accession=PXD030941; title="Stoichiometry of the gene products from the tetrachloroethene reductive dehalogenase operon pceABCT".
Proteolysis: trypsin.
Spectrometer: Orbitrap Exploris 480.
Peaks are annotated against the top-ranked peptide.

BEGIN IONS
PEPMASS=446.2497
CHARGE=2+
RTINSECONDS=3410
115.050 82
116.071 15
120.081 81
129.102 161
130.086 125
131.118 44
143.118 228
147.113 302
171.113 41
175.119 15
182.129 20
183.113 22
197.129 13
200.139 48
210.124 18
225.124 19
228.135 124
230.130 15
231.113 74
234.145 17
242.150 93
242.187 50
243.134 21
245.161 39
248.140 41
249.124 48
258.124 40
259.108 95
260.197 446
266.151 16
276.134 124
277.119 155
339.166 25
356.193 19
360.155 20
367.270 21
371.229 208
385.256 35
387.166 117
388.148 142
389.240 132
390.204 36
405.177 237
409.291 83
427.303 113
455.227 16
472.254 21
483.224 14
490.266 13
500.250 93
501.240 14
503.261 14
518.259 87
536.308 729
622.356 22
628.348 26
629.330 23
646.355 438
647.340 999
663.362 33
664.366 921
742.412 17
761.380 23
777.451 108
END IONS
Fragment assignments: 147.11 = y1 +K, 260.20 = y2 +L, 389.24 = y3 +E, 536.31 = y4 +F, 664.37 = y5 +Q, 777.45 = y6 +I, 115.05 = b2 +GG, 228.14 = b3 +I, 356.19 = b4 +Q, 503.26 = b5 +F, 129.10 = y1-H2O, 130.09 = y1-NH3, 242.19 = y2-H2O, 371.23 = y3-H2O, 646.36 = y5-H2O, 647.34 = y5-NH3, 210.12 = b3-H2O, 339.17 = b4-NH3, 200.14 = a3, 143.12 = internal-GI-CO, 171.11 = internal-GI, 225.12 = internal-EL-H2O, 242.15 = internal-IQ, 243.13 = internal-EL, 248.14 = internal-QF-CO, 249.12 = internal-FE-CO, 259.11 = internal-FE-H2O, 276.13 = internal-QF, 277.12 = internal-FE, 387.17 = internal-QFE-H2O, 390.20 = internal-FEL, 405.18 = internal-QFE, 518.26 = internal-IQFE, 120.08 = F immonium
Proposed peptide: GGIQFELK, probability 99%
Mods: none; Elemental formula: C41H66N10O12; Monoisotopic mass: 890.4862 Da; Precursor mass error: -1.5 ppm; Share of listed intensity explained: 86%; Cleavages seen: 6 of 7; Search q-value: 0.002; Order not fixed by the main ion series: none